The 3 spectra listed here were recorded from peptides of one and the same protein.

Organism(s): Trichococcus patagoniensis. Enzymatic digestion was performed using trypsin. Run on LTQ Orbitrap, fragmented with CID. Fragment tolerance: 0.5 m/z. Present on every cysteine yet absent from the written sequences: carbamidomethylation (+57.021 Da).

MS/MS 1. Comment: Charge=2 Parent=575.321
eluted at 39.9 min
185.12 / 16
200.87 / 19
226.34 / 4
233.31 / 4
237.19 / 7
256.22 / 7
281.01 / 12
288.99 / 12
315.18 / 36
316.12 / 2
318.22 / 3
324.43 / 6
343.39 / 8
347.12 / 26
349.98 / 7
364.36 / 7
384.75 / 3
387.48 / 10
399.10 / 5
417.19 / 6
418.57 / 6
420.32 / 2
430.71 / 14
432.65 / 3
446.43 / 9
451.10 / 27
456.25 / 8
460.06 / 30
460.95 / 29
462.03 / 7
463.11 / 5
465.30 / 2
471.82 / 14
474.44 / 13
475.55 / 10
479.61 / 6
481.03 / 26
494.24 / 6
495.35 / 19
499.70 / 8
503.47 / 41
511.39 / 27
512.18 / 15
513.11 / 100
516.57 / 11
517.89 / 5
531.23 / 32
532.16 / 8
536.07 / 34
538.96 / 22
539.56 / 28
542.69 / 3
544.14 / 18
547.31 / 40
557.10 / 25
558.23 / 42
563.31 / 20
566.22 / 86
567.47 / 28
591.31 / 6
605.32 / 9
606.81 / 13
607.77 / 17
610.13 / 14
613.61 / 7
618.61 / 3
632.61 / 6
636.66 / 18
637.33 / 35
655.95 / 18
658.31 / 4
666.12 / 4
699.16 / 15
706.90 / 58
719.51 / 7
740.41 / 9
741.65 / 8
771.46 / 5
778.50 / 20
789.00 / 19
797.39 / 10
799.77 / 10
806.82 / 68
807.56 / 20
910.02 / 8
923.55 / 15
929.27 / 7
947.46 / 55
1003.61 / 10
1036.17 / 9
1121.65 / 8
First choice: TTFTWGIPVK [99%]
Peak annotations: 185.12 [b2-H2O]; 349.98 [b3]; 451.10 [b4]; 456.25 [y4]; 474.44 [y8(2+)]; 513.11 [y5]; 566.22 [prec-H2O(2+)]; 637.33 [b5]; 699.16 [y6]; 947.46 [y8]; 1003.61 [b9]

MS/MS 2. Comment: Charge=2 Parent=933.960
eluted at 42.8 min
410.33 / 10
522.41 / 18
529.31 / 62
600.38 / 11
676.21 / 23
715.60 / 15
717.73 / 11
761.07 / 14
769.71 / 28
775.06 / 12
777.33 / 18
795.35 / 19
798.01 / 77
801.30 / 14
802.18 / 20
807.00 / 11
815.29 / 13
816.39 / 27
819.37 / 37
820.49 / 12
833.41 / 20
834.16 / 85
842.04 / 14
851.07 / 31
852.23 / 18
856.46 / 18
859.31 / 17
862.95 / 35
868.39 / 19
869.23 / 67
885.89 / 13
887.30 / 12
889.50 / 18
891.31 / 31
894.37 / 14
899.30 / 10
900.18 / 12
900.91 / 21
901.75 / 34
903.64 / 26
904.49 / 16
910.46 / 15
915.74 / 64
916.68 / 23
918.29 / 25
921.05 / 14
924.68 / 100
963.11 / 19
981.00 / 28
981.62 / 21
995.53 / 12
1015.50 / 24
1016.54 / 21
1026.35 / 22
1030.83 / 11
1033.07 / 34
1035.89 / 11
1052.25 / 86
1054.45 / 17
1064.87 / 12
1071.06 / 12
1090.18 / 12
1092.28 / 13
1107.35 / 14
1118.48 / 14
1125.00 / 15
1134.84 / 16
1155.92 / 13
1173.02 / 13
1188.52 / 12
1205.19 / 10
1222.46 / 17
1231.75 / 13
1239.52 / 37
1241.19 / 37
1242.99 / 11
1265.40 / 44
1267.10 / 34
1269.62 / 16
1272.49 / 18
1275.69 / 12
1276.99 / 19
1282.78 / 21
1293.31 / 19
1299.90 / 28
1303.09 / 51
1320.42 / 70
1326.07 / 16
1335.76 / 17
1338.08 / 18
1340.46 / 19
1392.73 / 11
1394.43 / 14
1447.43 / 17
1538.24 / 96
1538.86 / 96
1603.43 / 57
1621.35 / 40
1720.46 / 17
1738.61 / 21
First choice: QGTWENVAFGTFPADVK [99%]
Peak annotations: 529.31 [y5]; 676.21 [y6]; 777.33 [y7]; 798.01 [b7-NH3]; 815.29 [b7]; 834.16 [y8]; 924.68 [prec-H2O(2+)]; 1033.07 [b9]; 1052.25 [y10]; 1090.18 [b10]; 1265.40 [y12]; 1320.42 [b12-H2O]; 1394.43 [y13]; 1603.43 [b15-H2O]; 1621.35 [b15]; 1720.46 [b16]; 1738.61 [y16]

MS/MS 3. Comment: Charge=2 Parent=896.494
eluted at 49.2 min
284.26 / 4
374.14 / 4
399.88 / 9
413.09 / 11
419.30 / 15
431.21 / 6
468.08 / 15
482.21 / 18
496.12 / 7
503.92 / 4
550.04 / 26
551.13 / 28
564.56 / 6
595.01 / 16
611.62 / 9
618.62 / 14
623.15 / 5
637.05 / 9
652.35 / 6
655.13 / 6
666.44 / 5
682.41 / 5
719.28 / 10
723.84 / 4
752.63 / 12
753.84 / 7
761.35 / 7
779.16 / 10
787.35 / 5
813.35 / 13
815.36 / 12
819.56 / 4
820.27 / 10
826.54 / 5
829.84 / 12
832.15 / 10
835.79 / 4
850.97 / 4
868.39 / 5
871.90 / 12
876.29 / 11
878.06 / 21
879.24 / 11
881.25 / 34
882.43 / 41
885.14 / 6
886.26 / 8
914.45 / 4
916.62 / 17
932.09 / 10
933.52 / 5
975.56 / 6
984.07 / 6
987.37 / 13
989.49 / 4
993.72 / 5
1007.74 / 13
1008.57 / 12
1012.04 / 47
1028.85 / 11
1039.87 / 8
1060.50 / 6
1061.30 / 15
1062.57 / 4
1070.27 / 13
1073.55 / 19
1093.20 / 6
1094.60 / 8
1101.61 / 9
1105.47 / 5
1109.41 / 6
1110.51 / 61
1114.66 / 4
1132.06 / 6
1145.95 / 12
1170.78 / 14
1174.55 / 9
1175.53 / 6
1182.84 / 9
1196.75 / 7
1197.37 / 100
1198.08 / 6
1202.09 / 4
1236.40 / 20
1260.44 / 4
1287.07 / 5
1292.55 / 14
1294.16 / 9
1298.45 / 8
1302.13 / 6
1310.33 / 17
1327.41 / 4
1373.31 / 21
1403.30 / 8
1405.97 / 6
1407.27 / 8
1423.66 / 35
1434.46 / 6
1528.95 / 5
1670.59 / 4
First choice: VVGILLSPFM(+15.99)TQAPFR [99%]
Peak annotations: 419.30 [y3]; 482.21 [b5]; 682.41 [b7]; 719.28 [y6]; 761.35 [b8-H2O]; 779.16 [b8]; 1073.55 [b10]; 1110.51 [y9]; 1174.55 [b11]; 1175.53 [b11 M+1]; 1197.37 [y10]; 1292.55 [y11-H2O]; 1310.33 [y11]; 1423.66 [y12]

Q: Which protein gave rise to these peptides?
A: Methionine--tRNA ligase (metG, A0A2T5IPC9).

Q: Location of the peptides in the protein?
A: TTFTWGIPVK (220-229), VVGILLSPFMTQAPFR (468-483), QGTWENVAFGTFPADVK (495-511).

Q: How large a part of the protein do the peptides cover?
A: 43 of 672 residues; coverage 6%.